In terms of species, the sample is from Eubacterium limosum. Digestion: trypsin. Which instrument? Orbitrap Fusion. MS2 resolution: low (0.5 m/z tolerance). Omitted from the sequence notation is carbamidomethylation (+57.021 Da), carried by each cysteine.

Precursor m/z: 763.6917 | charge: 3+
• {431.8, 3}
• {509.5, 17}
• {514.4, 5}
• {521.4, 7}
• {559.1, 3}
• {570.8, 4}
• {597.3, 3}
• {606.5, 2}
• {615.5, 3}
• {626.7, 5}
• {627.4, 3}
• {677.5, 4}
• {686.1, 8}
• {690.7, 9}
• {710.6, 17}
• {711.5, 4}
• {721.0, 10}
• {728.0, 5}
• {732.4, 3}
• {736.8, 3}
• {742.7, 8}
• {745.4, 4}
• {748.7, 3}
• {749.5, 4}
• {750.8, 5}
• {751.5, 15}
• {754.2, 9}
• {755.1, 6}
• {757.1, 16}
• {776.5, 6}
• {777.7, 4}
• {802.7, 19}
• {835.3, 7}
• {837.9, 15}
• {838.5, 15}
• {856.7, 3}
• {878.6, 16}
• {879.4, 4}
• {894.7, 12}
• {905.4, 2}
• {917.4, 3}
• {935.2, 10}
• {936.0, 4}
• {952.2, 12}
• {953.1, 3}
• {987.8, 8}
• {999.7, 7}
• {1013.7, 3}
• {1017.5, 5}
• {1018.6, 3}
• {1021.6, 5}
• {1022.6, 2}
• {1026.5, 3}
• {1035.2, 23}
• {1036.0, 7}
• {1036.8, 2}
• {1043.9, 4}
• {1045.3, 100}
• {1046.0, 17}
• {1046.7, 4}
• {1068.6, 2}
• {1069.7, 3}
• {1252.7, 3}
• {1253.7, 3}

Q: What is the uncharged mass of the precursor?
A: 2288.053 Da. Working: subtract the proton mass 1.00728 from the m/z, then multiply by 3.

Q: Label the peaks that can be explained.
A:
597.3 b6-H2O
677.5 y11(2+)
721.0 y12(2+)
802.7 y13(2+) or b15-H2O(2+)
837.9 y14(2+)
894.7 y15(2+)
952.2 y16(2+)
1045.3 y18(2+)
1252.7 y10
1253.7 y10+i

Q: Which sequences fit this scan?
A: SIDADIAYSTFDQPPENHIR (90%)

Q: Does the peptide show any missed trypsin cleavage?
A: Missed sites: 0.

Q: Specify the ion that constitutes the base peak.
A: That peak, m/z 1045.3, is y18(2+): the last 18 residues (DADIAYSTFDQPPENHIR), charge 2+.

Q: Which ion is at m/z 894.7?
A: m/z 894.7 is assigned as y15(2+), that is, the last 15 residues (IAYSTFDQPPENHIR), charge 2+.

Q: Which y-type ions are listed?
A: y10, y11, y12, y14, y15, y16 and y18.